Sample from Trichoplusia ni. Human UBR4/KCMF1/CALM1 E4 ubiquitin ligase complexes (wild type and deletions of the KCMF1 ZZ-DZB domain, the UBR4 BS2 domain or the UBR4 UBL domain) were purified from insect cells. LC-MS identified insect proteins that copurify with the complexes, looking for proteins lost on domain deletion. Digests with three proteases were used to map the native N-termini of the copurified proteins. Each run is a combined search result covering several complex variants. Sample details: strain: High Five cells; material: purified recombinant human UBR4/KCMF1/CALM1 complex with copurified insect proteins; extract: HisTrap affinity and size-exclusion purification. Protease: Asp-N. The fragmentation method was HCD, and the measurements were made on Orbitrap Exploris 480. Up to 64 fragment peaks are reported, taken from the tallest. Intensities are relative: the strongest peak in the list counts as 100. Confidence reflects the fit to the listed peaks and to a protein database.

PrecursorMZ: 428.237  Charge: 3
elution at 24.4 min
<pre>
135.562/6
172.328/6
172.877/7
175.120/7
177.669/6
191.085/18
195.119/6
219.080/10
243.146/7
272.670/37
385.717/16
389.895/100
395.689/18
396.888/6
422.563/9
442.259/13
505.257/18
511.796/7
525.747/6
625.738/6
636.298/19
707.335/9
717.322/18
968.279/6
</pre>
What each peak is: y9^3 = 389.895, y4^2 = 272.670, b8^2 = 505.257, y6^2 = 385.717, y7^2 = 442.259, precursor-NH3^3 = 422.563, y8-NH3^2 = 511.796, y1 = 175.120
Candidate sequences:
1. DQRIPENRVR (0.99)
Calculated mass: 1281.6902 Da | Explained intensity: 57% | Backbone bonds with an ion: 6 of 9 | From protein: Uncharacterized protein LOC113500764 (LOC113500764, A0A7E5WAI3) | Residues: 664-673 | Organism: Trichoplusia ni | Observed mass: 1281.689 Da | Residues the ladder does not order: Q2-R3, P5-E6, N7-R8